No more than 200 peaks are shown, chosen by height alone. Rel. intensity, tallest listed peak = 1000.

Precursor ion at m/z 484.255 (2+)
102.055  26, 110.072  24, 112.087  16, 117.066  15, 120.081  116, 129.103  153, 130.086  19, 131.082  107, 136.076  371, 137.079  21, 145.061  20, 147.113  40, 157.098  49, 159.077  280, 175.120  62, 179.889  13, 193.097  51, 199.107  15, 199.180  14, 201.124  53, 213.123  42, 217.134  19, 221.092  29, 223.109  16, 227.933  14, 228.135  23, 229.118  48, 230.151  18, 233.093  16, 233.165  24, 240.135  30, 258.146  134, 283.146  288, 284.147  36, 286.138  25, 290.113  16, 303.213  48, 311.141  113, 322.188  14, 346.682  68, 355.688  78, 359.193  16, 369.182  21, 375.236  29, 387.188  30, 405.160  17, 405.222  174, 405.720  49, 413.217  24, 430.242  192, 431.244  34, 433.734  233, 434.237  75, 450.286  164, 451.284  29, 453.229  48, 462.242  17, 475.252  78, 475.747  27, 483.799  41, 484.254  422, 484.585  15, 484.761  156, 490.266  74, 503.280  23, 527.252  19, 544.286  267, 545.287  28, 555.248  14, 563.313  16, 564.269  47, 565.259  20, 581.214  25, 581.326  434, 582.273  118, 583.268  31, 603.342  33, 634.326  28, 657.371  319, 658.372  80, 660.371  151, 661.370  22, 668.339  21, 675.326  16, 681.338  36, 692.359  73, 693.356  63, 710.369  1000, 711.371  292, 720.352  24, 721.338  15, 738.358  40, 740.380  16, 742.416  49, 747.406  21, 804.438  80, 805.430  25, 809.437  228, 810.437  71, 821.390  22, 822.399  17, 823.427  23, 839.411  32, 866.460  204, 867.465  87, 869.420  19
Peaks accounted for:
* 147.11 = y1 +K
* 303.21 = y2 +R
* 450.29 = y3 +F
* 581.33 = y4 +M
* 710.37 = y5 +E
* 355.69 = y5^2+
* 809.44 = y6 +V
* 405.22 = y6^2+
* 866.46 = y7 +G
* 433.73 = y7^2+
* 159.08 = b2 +TG
* 258.15 = b3 +V
* 387.19 = b4 +E
* 129.10 = y1-18
* 130.09 = y1-17
* 563.31 = y4-18
* 692.36 = y5-18
* 346.68 = y5-18^2+
* 240.14 = b3-18
* 369.18 = b4-18
* 131.08 = a2
* 230.15 = a3
* 359.19 = a4
* 475.25 = prec-18^2+
* 475.75 = prec-17^2+
* 484.25 = prec^2+
* 157.10 = int. GV
* 201.12 = int. VE-28
* 229.12 = int. VE
* 102.06 = immonium E
* 112.09 = immonium R-17
* 120.08 = immonium F
* 405.72 = y6^2+ 13C
* 434.24 = y7^2+ 13C
* 693.36 = y5-18 13C
* 711.37 = y5 13C
* 810.44 = y6 13C
* 867.47 = y7 13C
First choice: TGVEMFRK 99%
Molecular formula: C42H70N12O12S
Calculated monoisotopic mass: 966.4957 Da
Matched intensity: 58%
Bond coverage: 7 of 7
From protein: Elongation factor Tu (tuf, A0A8S0W6T7)
Residues: 263-270
Precursor neutral mass: 966.495 Da
Peptide ends: one end was not made by the enzyme
Order not fixed by the main ion series: none

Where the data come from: The sample was sourced from Acididesulfobacillus acetoxydans. Recorded for this sample: strain: DSM 29876; material: cells; medium: anoxic basal medium with glycerol and yeast extract; time: mid-exponential phase; treatment: nitrate as electron acceptor (20 mM nitrate). The sample was digested using trypsin. The spectra come from Orbitrap Exploris 480, and fragmentation was by HCD.